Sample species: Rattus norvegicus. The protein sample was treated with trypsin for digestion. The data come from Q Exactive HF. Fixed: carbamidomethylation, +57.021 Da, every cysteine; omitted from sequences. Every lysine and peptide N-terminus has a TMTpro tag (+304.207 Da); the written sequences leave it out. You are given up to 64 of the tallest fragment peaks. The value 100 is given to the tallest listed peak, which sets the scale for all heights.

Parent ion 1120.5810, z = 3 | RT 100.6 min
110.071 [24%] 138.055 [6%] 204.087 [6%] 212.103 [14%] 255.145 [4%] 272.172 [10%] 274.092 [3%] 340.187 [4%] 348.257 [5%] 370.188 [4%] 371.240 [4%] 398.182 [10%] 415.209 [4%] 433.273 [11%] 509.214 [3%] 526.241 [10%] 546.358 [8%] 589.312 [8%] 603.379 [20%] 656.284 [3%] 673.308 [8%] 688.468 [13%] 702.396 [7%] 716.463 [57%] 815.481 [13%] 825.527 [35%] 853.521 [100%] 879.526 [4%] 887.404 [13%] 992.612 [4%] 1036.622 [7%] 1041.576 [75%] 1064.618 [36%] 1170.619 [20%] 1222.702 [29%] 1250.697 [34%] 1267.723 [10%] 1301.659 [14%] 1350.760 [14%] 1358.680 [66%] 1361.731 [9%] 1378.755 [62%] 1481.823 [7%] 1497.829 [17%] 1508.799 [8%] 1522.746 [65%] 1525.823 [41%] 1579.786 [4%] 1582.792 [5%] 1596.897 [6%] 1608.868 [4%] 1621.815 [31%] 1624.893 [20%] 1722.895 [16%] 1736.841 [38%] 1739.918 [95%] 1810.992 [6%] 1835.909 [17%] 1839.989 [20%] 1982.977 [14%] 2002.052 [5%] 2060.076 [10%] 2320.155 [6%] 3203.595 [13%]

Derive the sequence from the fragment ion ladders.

Precursor record: m/z 1120.5810 | charge 3+ | neutral mass 3358.721 Da.

y series | from C-terminus | start H2O + H+ (19.018):
y2 272.172: +253.154 = a gap (could be P + R, in either order)
y3 371.240: +99.068 = V
y5 589.312: +218.072 = a gap (could be A + M(+15.99), or M + S, in either order)
y6 702.396: +113.084 = L/I
y7 815.481: +113.085 = L/I
y9 1041.576: +226.095 = a gap (could be E + P, in either order)
y10 1170.619: +129.043 = E
y11 1301.659: +131.040 = M
y12 1358.680: +57.021 = G
What is left from the last y ion to MH+: 2001.05 = a gap, left open

Reading the b ions from the N-terminus, with a proton (1.007) as the start:
b1 433.273: +432.266 = Q with the terminal +304.21
b2 546.358: +113.085 = L/I
b3 603.379: +57.021 = G
b4 716.463: +113.084 = L/I
b5 853.521: +137.058 = H
b7 1064.618: +211.097 = a gap (could be N + P, in either order)
b8 1250.697: +186.079 = W
b9 1378.755: +128.058 = Q
b10 1525.823: +147.068 = F
b11 1624.893: +99.070 = V
b12 1739.918: +115.025 = D
b14 2002.052: +262.134 = a gap (could be V + Y, in either order)

Combined: QLGLH<gap 211.097>WQFVD<gap 262.134>GME<gap 226.095>LL<gap 218.072>V<gap 253.154>. These steps give only the mass of each gap. L stands for leucine or isoleucine, which have the same mass.

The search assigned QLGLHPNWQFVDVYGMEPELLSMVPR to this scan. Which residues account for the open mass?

Gap 211.097 -> PN (211.096)
Gap 262.134 -> VY (262.132)
Gap 226.095 -> PE (226.095)
Gap 218.072 -> SM (218.073)
Gap 253.154 -> PR (253.154)
Its calculated mass is 3358.717 Da, and the precursor gives 3358.721.

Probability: 0.99
Assignments: 272.172: y2, 371.240: y3, 589.312: y5, 702.396: y6, 815.481: y7, 1041.576: y9, 1170.619: y10, 1301.659: y11, 1358.680: y12, 433.273: b1, 546.358: b2, 603.379: b3, 716.463: b4, 853.521: b5, 1064.618: b7, 1250.697: b8, 1378.755: b9, 1525.823: b10, 1624.893: b11, 1739.918: b12, 2002.052: b14, 255.145: y2-17, 1361.731: b9-17, 1508.799: b10-17, 1722.895: b12-17, 688.468: a4, 825.527: a5, 1036.622: a7, 1222.702: a8, 1350.760: a9, 1497.829: a10, 1596.897: a11, 212.103: int(PN), 340.187: int(PEL), 398.182: int(PNW), 526.241: int(PNWQ), 673.308: int(PNWQF), 110.071: Imm-H